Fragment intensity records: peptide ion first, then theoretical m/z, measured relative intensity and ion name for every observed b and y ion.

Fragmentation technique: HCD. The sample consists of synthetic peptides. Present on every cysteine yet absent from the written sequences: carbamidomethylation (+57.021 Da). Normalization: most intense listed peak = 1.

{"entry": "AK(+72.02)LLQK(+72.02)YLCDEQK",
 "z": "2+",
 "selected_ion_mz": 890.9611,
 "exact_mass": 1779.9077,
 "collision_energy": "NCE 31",
 "peakList": [[147.113, 0.182, "y1"], [272.160, 1.000, "b2"], [275.171, 0.045, "y2"], [385.245, 0.595, "b3"], [404.214, 0.049, "y3"], [495.287, 0.008, "b7++"], [498.329, 0.084, "b4"], [519.241, 0.141, "y4"], [578.271, 0.010, "y8++"], [626.387, 0.034, "b5"], [631.844, 0.016, "b9++"], [698.842, 0.002, "y10++"], [826.503, 0.078, "b6"], [989.567, 0.019, "b7"], [1377.708, 0.004, "b10"]]}

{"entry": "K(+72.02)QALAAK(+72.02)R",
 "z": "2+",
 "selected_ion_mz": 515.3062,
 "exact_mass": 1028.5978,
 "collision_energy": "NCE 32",
 "peakList": [[175.119, 0.917, "y1"], [257.155, 0.005, "b4++"], [292.674, 0.006, "b5++"], [315.700, 0.004, "y5++"], [329.182, 0.437, "b2"], [375.235, 0.059, "y2"], [400.219, 0.314, "b3"], [446.272, 0.146, "y3"], [513.303, 0.029, "b4"], [517.309, 0.350, "y4"], [584.340, 0.047, "b5"], [630.393, 0.405, "y5"], [655.377, 0.014, "b6"], [701.430, 1.000, "y6"], [829.489, 0.236, "y7"]]}

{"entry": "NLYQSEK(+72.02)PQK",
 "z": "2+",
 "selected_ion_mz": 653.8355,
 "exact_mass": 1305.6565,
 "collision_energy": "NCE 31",
 "peakList": [[147.113, 0.329, "y1"], [228.134, 0.731, "b2"], [275.171, 0.517, "y2"], [372.224, 1.000, "y3"], [391.198, 0.401, "b3"], [458.740, 0.044, "y7++"], [516.753, 0.032, "b8++"], [540.272, 0.383, "y8++"], [572.340, 0.310, "y4"], [606.288, 0.065, "b5"], [701.383, 0.135, "y5"], [788.415, 0.653, "y6"], [916.473, 0.504, "y7"], [1079.537, 0.710, "y8"], [1160.558, 0.029, "b9"]]}

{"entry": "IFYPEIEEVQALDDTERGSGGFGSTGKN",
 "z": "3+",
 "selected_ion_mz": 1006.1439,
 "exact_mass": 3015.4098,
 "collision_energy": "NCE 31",
 "peakList": [[131.081, 0.010, "y2++"], [133.061, 0.020, "y1"], [261.156, 1.000, "y2"], [261.160, 1.000, "b2"], [318.177, 0.031, "y3"], [419.225, 0.018, "y4"], [424.223, 0.098, "b3"], [456.215, 0.024, "y10++"], [506.257, 0.013, "y5"], [521.276, 0.035, "b4"], [563.278, 0.041, "y6"], [650.318, 0.023, "b5"], [677.821, 0.031, "y14++"], [710.347, 0.024, "y7"], [763.403, 0.062, "b6"], [767.368, 0.048, "y8"], [792.848, 0.065, "y16++"], [824.390, 0.088, "y9"], [849.390, 0.054, "y17++"], [884.908, 0.147, "y18++"], [892.445, 0.039, "b7"], [948.938, 0.100, "y19++"], [968.443, 0.004, "y11"], [998.472, 0.074, "y20++"], [1053.505, 0.008, "b18++"], [1062.993, 0.051, "y21++"], [1120.556, 0.030, "b9"], [1124.544, 0.057, "y12"], [1125.532, 0.069, "b20++"], [1127.515, 0.372, "y22++"], [1184.057, 0.160, "y23++"], [1248.578, 0.055, "y24++"], [1253.587, 0.005, "y13"], [1297.104, 0.614, "y25++"], [1299.603, 0.021, "b24++"], [1319.652, 0.036, "b11"], [1354.635, 0.022, "y14"], [1378.636, 0.101, "y26++"], [1378.638, 0.101, "b26++"], [1452.170, 0.069, "y27++"], [1469.661, 0.033, "y15"], [1584.688, 0.007, "y16"], [1697.773, 0.005, "y17"], [1763.837, 0.008, "b15"], [1995.937, 0.013, "y20"]]}

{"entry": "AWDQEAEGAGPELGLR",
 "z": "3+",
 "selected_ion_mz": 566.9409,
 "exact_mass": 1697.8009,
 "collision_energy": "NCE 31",
 "peakList": [[175.119, 0.417, "y1"], [229.658, 0.005, "y4++"], [258.124, 0.485, "b2"], [288.203, 0.151, "y2"], [294.179, 0.035, "y5++"], [342.706, 1.000, "y6++"], [345.224, 0.735, "y3"], [371.216, 0.263, "y7++"], [406.735, 0.022, "y8++"], [435.246, 0.016, "y9++"], [458.309, 0.688, "y4"], [499.767, 0.017, "y10++"], [501.209, 0.088, "b4"], [587.351, 0.416, "y5"], [630.252, 0.209, "b5"], [663.836, 0.035, "y13++"], [684.404, 0.993, "y6"], [701.289, 0.234, "b6"], [741.425, 0.976, "y7"], [812.462, 0.131, "y8"], [830.332, 0.042, "b7"], [869.484, 0.449, "y9"], [887.353, 0.176, "b8"], [958.390, 0.032, "b9"], [998.527, 0.137, "y10"], [1015.412, 0.059, "b10"], [1069.564, 0.013, "y11"], [1112.464, 0.005, "b11"], [1198.606, 0.040, "y12"], [1411.612, 0.004, "b14"]]}

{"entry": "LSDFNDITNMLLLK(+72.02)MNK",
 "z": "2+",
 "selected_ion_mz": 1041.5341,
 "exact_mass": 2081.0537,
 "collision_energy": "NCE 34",
 "peakList": [[201.123, 0.236, "b2"], [261.156, 0.421, "y2"], [316.150, 0.448, "b3"], [392.196, 0.564, "y3"], [592.312, 0.801, "y4"], [705.396, 0.594, "y5"], [818.480, 0.576, "y6"], [931.565, 0.284, "y7"], [1062.605, 0.239, "y8"], [1176.648, 0.530, "y9"], [1277.696, 1.000, "y10"], [1690.872, 0.361, "b14"]]}

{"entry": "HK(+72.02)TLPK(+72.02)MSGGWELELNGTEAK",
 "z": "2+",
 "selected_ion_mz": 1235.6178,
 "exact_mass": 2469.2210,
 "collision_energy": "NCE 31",
 "peakList": [[147.113, 0.070, "y1"], [218.150, 0.088, "y2"], [338.182, 1.000, "b2"], [347.193, 0.022, "y3"], [439.230, 0.323, "b3"], [448.240, 0.086, "y4"], [505.262, 0.155, "y5"], [552.314, 0.497, "b4"], [619.305, 0.207, "y6"], [649.367, 0.014, "b5"], [732.389, 0.169, "y7"], [748.864, 0.009, "b12++"], [805.406, 0.018, "b13++"], [849.483, 0.182, "b6"], [861.431, 0.126, "y8"], [869.927, 0.023, "b14++"], [959.964, 0.065, "y17++"], [974.515, 0.152, "y9"], [980.523, 0.139, "b7"], [1067.555, 0.111, "b8"], [1103.558, 0.048, "y10"], [1124.577, 0.023, "b9"], [1167.088, 0.004, "y20++"], [1181.598, 0.018, "b10"], [1289.637, 0.012, "y11"], [1346.659, 0.020, "y12"], [1367.678, 0.053, "b11"], [1403.680, 0.079, "y13"], [1490.712, 0.062, "y14"], [1496.720, 0.059, "b12"], [1609.804, 0.011, "b13"], [1621.753, 0.101, "y15"], [1738.847, 0.051, "b14"], [1851.931, 0.068, "b15"], [1918.922, 0.241, "y17"], [1965.974, 0.011, "b16"]]}

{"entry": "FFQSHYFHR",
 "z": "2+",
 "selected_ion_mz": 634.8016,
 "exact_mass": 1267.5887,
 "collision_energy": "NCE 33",
 "peakList": [[175.119, 1.000, "y1"], [295.144, 0.143, "b2"], [312.178, 0.142, "y2"], [380.188, 0.104, "y5++"], [423.203, 0.050, "b3"], [423.704, 0.126, "y6++"], [459.246, 0.243, "y3"], [479.216, 0.219, "b7++"], [487.733, 0.073, "y7++"], [561.267, 0.258, "y8++"], [622.310, 0.466, "y4"], [647.294, 0.055, "b5"], [759.369, 0.288, "y5"], [810.357, 0.059, "b6"], [846.401, 0.724, "y6"], [957.425, 0.184, "b7"], [974.459, 0.459, "y7"], [1121.528, 0.030, "y8"]]}

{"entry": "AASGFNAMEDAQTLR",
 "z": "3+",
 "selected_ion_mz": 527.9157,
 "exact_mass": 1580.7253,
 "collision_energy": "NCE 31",
 "peakList": [[143.081, 0.425, "b2"], [175.119, 1.000, "y1"], [287.135, 0.039, "b4"], [288.203, 0.205, "y2"], [294.677, 0.112, "y5++"], [352.190, 0.025, "y6++"], [389.251, 0.170, "y3"], [434.203, 0.077, "b5"], [482.232, 0.136, "y8++"], [517.309, 0.351, "y4"], [548.246, 0.068, "b6"], [588.346, 0.112, "y5"], [619.283, 0.077, "b7"], [648.306, 0.058, "y11++"], [703.373, 0.459, "y6"], [750.324, 0.036, "b8"], [832.416, 0.461, "y7"], [963.456, 0.211, "y8"], [994.393, 0.020, "b10"], [1034.494, 0.083, "y9"], [1148.536, 0.076, "y10"]]}

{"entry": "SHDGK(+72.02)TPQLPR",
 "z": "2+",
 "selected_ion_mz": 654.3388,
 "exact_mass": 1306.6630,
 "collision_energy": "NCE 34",
 "peakList": [[175.119, 0.154, "y1"], [225.098, 0.811, "b2"], [272.172, 0.161, "y2"], [340.125, 0.234, "b3"], [385.256, 0.069, "y3"], [397.147, 0.060, "b4"], [597.263, 0.125, "b5"], [610.367, 0.411, "y5"], [610.823, 0.167, "y10++"], [698.310, 0.089, "b6"], [711.415, 0.286, "y6"], [911.531, 0.094, "y7"], [923.422, 0.034, "b8"], [968.552, 0.547, "y8"], [1036.506, 0.067, "b9"], [1083.579, 1.000, "y9"]]}

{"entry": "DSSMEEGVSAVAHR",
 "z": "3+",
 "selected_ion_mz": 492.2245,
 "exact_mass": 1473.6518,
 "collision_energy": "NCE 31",
 "peakList": [[156.593, 0.020, "y2++"], [175.119, 1.000, "y1"], [192.111, 0.062, "y3++"], [203.066, 0.356, "b2"], [241.645, 0.069, "y4++"], [277.164, 0.005, "y5++"], [290.098, 0.068, "b3"], [312.178, 0.174, "y2"], [320.680, 0.268, "y6++"], [370.214, 0.015, "y7++"], [383.215, 0.991, "y3"], [398.725, 0.120, "y8++"], [463.246, 0.130, "y9++"], [482.283, 0.395, "y4"], [527.767, 0.222, "y10++"], [550.181, 0.015, "b5"], [553.320, 0.249, "y5"], [593.288, 0.121, "y11++"], [636.804, 0.134, "y12++"], [640.353, 0.958, "y6"], [736.245, 0.042, "b7"], [739.421, 0.117, "y7"], [796.442, 0.293, "y8"], [835.314, 0.009, "b8"], [925.485, 0.168, "y9"], [1054.528, 0.095, "y10"]]}

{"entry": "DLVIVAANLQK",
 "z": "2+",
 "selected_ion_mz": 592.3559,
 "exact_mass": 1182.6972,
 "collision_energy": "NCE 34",
 "peakList": [[147.113, 0.045, "y1"], [229.118, 1.000, "b2"], [275.171, 0.100, "y2"], [328.187, 0.584, "b3"], [388.255, 0.101, "y3"], [441.271, 0.113, "b4"], [502.298, 0.100, "y4"], [540.339, 0.016, "b5"], [573.336, 0.178, "y5"], [644.373, 0.415, "y6"], [743.441, 0.604, "y7"], [856.525, 0.514, "y8"], [955.594, 0.115, "y9"]]}

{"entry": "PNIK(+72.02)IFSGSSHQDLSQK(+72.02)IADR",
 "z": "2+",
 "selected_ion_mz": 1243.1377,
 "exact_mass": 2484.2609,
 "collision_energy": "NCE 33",
 "peakList": [[175.119, 0.483, "y1"], [212.103, 0.826, "b2"], [325.187, 0.722, "b3"], [361.183, 0.242, "y3"], [525.303, 1.000, "b4"], [638.387, 0.242, "b5"], [889.474, 0.247, "y7"], [1002.558, 0.427, "y8"], [1081.048, 0.160, "y18++"], [1117.585, 0.213, "y9"], [1245.643, 0.179, "y10"], [1382.702, 0.251, "y11"], [1469.734, 0.267, "y12"], [1613.788, 0.390, "y14"], [1700.820, 0.523, "y15"], [1847.888, 0.729, "y16"], [1960.972, 0.147, "y17"]]}

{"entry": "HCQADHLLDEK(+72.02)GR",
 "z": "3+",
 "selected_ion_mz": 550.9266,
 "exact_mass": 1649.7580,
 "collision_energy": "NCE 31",
 "peakList": [[175.119, 1.000, "y1"], [216.632, 0.026, "y3++"], [232.140, 0.029, "y2"], [281.153, 0.018, "y4++"], [431.685, 0.827, "b7++"], [432.257, 0.142, "y3"], [488.227, 0.033, "b8++"], [520.280, 0.191, "y8++"], [561.299, 0.215, "y4"], [676.326, 0.361, "y5"], [738.830, 0.010, "b12++"], [789.410, 0.583, "y6"], [902.494, 0.169, "y7"], [1039.553, 0.021, "y8"]]}